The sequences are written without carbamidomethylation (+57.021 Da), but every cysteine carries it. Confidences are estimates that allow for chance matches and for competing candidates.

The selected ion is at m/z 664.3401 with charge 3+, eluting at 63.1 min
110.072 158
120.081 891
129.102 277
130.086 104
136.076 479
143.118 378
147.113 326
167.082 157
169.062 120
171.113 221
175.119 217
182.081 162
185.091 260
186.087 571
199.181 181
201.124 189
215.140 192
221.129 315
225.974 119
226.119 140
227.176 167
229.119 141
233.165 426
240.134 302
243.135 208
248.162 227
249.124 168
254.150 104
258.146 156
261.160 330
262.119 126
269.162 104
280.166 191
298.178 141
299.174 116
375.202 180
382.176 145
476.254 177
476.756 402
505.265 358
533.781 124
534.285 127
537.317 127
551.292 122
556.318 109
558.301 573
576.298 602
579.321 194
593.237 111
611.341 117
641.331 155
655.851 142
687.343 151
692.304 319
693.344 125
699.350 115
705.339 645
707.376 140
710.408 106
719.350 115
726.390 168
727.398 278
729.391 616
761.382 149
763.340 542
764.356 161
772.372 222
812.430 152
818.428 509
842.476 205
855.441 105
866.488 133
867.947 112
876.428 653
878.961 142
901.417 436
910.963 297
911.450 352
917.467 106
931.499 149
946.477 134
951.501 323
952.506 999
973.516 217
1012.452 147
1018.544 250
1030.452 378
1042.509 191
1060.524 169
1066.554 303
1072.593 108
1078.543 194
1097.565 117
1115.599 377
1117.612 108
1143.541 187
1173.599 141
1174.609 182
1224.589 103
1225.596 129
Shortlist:
#1 GPQYM[+15.9949]VAIPSLLEAGAETK - 0.90
Formula: C88H143N21O29S
Theoretical neutral mass: 1990.0081 Da
Precursor error: -4.8 ppm
Observed mass: 1989.998 Da
Cleavage: one end was not made by the enzyme
Order taken from the database: G1-M5, G15-E17
Peaks accounted for:
y1-H2O	129.102
y1-NH3	130.086
immonium Y	136.076
y1	147.113
y2	248.162
int IPS-H2O	280.166
int IPS	298.178
y5	505.265
y11++	558.301
y6	576.298
b5	593.237
int PSLLEA	611.341
y7-H2O	687.343
b6	692.304
b7-CH4SO	699.350
y7	705.339
b7	763.340
b8-CH4SO	812.430
y8	818.428
b8	876.428
y9	931.499
y10	1018.544
b10-H2O	1042.509
b10	1060.524
y11-H2O	1097.565
y11	1115.599
b11	1173.599
b11 isotope	1174.609

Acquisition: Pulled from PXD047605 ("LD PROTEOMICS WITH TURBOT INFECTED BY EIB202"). Biological source: Scophthalmus maximus. Recorded for this sample: material: liver lipid droplets; time: 48 hours post-injection; treatment: PBS injection (control). Digestion of the proteins employed trypsin. MS2 spectra: HCD, acquired on Q Exactive HF.